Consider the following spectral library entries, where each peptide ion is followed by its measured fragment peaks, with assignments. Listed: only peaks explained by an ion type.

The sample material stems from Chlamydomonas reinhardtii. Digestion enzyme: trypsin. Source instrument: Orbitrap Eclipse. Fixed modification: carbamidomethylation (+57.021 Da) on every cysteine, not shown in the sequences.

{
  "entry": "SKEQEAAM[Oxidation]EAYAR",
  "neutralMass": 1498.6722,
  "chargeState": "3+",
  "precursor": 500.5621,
  "mz": [175.119, 216.135, 246.156, 364.166, 378.671, 409.220, 414.190, 446.197, 479.232, 480.257, 602.278, 609.299, 673.315, 692.336, 744.352, 756.335, 763.372, 891.387],
  "I": [16, 12, 9, 13, 22, 49, 20, 16, 40, 72, 22, 100, 24, 12, 35, 29, 11, 12],
  "annotation": ["y1+", "b2+", "y2+", "b7-NH3++", "y6++", "y3+", "y7++", "b8++", "precursor-CH4SO+++", "y4+", "b5+", "y5+", "b6+", "y6-CH4SO+", "b7+", "y6+", "y7-CH4SO+", "b8+"]
}
Probability: 0.99